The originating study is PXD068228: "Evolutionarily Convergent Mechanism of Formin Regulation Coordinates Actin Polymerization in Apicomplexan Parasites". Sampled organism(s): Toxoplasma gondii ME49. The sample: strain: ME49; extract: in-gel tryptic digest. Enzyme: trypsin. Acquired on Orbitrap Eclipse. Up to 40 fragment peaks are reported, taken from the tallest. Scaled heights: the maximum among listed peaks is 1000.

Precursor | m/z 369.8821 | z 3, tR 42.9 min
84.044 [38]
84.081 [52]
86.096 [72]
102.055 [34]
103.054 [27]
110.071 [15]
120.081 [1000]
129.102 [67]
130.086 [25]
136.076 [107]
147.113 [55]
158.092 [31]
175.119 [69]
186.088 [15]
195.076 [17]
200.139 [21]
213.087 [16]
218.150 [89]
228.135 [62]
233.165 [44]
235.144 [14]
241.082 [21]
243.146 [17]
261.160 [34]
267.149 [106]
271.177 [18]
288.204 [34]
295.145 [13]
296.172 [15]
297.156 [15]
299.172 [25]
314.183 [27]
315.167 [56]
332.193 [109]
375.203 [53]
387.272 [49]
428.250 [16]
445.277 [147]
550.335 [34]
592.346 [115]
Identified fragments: {"175.12": "y1", "288.20": "y2", "387.27": "y3", "550.34": "y4", "243.15": "b2", "314.18": "b3", "158.09": "y1-NH3", "271.18": "y2-NH3", "296.17": "b3-H2O", "297.16": "b3-NH3", "200.14": "int(KA)", "84.08": "imm(K-NH3)", "86.10": "imm(L/I)", "120.08": "imm(F)", "136.08": "imm(Y)"}
Suggested sequence: NKAPFYVLR, probability 0.99
Chemical formula: C53H82N14O12
Theoretical neutral mass: 1106.6237 Da
Mass error: +0.7 ppm
Bond coverage: 6 of 8
Species: Toxoplasma gondii
Precursor neutral mass: 1106.624 Da